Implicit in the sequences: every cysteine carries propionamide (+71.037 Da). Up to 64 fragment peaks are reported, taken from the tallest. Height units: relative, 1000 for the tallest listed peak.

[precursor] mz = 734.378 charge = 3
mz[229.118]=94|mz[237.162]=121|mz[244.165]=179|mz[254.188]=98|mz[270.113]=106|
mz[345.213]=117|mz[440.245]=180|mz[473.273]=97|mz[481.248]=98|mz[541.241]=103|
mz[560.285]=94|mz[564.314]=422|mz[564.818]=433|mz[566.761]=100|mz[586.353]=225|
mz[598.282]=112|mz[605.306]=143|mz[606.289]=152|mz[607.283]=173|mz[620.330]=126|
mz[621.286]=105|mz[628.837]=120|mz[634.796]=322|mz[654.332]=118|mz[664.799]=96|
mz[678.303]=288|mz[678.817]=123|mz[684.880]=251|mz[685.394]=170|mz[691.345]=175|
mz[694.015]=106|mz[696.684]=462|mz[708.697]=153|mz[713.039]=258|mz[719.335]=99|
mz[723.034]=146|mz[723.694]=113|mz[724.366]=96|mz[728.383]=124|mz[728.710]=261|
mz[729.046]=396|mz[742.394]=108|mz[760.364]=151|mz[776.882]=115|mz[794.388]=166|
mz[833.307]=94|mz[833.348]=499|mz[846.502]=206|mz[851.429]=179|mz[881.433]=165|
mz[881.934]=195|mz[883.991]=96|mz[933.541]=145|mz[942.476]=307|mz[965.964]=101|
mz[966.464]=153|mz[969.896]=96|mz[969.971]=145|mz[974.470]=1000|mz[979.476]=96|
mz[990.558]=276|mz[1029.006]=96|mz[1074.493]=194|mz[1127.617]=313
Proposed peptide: [Formyl]-LKGEMMDLQHGSLFLQTPK
Estimated confidence: 90%
Explained intensity: 44% | Protein match: L-lactate dehydrogenase B chain (LDHB, P07195) | Location: 59-77 | Precursor neutral mass: 2200.112 Da
Interpreted peaks: 833.348 -> b_7, 564.818 -> y_10++ isotope, 564.314 -> y_10++, 729.046 -> precursor-NH3+++ isotope, 634.796 -> b_11++, 1127.617 -> y_10, 678.303 -> b_12++, 990.558 -> y_9, 728.710 -> precursor-NH3+++, 684.880 -> y_12++, 586.353 -> y_5, 846.502 -> y_7, 1074.493 -> b_9, 244.165 -> y_2, 966.464 -> y_17++, 606.289 -> b_10++, 933.541 -> y_8, 728.383 -> precursor-H2O+++, 345.213 -> y_3, 742.394 -> y_13++, 473.273 -> y_4, 979.476 -> b_17++

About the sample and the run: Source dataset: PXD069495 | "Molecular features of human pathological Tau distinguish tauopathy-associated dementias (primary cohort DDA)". Organism of origin: Homo sapiens. Pathological Tau was isolated from post-mortem brains of people with different tauopathies (Alzheimer disease, familial AD, chronic traumatic encephalopathy, corticobasal degeneration, Pick's disease, progressive supranuclear palsy, dementia with Lewy bodies) and healthy controls to map disease-specific post-translational modifications. This subset holds data-dependent acquisition runs of sarkosyl-insoluble Tau fractions from Alzheimer disease and chronic traumatic encephalopathy cases. Experimental condition: material: cerebral cortex; clinical group: chronic traumatic encephalopathy; extract: sarkosyl-insoluble fraction. Digestion protease: trypsin. Instrument of acquisition: timsTOF Pro.